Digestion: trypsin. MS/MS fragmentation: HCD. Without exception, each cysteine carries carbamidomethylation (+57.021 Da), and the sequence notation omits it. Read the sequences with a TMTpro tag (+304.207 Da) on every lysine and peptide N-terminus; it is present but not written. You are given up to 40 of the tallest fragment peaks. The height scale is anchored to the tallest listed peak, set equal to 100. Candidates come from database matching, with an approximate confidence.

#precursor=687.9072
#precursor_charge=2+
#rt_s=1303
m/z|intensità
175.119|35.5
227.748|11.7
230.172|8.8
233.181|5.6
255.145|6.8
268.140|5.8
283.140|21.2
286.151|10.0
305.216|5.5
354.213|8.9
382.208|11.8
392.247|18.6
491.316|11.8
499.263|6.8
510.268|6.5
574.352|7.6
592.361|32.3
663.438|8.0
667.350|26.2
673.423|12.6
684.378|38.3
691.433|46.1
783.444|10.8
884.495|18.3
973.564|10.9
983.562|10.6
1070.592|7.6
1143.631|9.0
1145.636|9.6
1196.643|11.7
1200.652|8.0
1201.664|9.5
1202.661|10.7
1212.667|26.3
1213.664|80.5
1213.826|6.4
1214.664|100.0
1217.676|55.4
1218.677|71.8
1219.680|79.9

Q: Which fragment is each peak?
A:
mz,ion
175.119,y1
684.378,y6
783.444,y7
884.495,y8
983.562,y9
392.247,b1
491.316,b2
592.361,b3
691.433,b4
973.564,b7
286.151,y2-NH3
499.263,y4-NH3
667.350,y6-NH3
574.352,b3-H2O
673.423,b4-H2O
663.438,a4
283.140,internal PAN
382.208,internal VPAN
510.268,internal PANVQ
305.216,intact tag

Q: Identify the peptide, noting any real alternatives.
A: SVTVPANVQR
Probability correct: 0.99